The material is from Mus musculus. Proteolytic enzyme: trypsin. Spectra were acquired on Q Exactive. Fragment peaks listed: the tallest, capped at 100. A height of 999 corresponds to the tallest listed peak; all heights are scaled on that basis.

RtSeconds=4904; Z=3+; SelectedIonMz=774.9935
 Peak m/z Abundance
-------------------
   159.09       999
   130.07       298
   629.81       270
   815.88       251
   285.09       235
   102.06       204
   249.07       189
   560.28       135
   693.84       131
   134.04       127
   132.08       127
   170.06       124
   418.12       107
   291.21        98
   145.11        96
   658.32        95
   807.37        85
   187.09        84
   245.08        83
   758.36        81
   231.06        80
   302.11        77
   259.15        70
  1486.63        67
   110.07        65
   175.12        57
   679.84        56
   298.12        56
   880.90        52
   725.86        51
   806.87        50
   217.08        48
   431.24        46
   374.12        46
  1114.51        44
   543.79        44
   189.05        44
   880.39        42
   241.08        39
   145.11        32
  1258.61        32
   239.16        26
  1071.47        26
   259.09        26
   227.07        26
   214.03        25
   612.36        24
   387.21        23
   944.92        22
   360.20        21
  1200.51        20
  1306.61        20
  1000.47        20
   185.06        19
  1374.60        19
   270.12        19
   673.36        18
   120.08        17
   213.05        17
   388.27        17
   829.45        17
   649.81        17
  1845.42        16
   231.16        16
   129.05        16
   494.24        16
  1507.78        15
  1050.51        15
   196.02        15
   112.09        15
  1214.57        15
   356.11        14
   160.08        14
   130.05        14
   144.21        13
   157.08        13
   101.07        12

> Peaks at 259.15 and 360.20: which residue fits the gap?
The peaks are 101.05 apart, matching threonine (T) with residue mass 101.05.

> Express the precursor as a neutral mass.
Taking the proton mass 1.00728 off the m/z and then multiplying by 3 gives 2321.959 Da.

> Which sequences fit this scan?
(+144.10)-NTAEIREQGDGAEDEEWDD, very strong, 99%

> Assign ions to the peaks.
101.07 imm Q, 102.06 imm E, 112.09 imm R-NH3, 134.04 y1+, 145.11 whole tag, 159.09 imm W, 217.08 int ED-CO, 227.07 int ED-H2O, 231.06 y2-H2O+, 231.16 a1+, 241.08 int EE-H2O, 245.08 int ED, 249.07 y2+, 259.09 int EE, 259.15 b1+, 302.11 int WD, 356.11 int EDE-H2O, 360.20 b2+, 374.12 int EDE, 431.24 b3+, 543.79 b8++, 560.28 b4+, 629.81 b10++, 649.81 b11-NH3++, 658.32 b11++, 673.36 b5+, 693.84 b12++, 758.36 b13++, 806.87 b14-H2O++, 807.37 b14-NH3++, 815.88 b14++, 880.39 b15++, 880.90 b15++ isotope, 944.92 b16++, 1258.61 b10+